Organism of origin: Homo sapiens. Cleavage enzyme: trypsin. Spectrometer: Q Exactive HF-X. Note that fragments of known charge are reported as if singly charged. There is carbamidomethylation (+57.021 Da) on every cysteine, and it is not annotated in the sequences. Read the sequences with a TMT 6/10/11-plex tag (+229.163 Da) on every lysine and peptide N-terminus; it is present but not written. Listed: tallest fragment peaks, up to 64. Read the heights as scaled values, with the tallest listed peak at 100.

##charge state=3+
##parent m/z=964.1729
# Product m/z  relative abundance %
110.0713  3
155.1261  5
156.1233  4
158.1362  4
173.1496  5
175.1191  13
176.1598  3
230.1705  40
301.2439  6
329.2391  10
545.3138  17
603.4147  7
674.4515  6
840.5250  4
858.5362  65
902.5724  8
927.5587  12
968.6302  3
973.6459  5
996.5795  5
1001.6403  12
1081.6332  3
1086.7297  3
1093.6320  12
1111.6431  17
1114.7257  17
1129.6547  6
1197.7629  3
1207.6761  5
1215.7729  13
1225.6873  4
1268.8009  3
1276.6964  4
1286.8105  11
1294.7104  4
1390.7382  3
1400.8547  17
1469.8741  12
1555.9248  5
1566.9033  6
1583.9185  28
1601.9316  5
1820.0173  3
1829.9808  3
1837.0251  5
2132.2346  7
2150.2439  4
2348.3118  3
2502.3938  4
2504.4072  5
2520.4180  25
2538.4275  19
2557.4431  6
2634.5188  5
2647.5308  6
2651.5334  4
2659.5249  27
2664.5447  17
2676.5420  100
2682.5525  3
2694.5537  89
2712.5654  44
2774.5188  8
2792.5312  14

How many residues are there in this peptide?
It has 20 residues.

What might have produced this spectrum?
VTDKVLTANS[Phospho]NPSS[Phospho]PSAAKR
Confidence: probable
Runners-up: n/a

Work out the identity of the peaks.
{"175.12": "y1+ +R", "603.41": "y3+ +AK", "674.45": "y4+ +A", "858.54": "y6+ +PS", "329.24": "b1+ +V", "545.31": "b3+ +TD", "902.57": "b4+ +K", "1001.64": "b5+ +V", "1114.73": "b6+ +L", "1215.77": "b7+ +T", "1286.81": "b8+ +A", "1400.85": "b9+ +N", "840.53": "y6-H2O+", "927.56": "y7-H3PO4+", "1111.64": "y9-H3PO4+", "1225.69": "y10-H3PO4+", "1197.76": "b7-H2O+", "1268.80": "b8-H2O+", "1469.87": "b10-H3PO4+", "1583.92": "b11-H3PO4+", "301.24": "a1+", "973.65": "a5+", "1086.73": "a6+", "230.17": "intact tag"}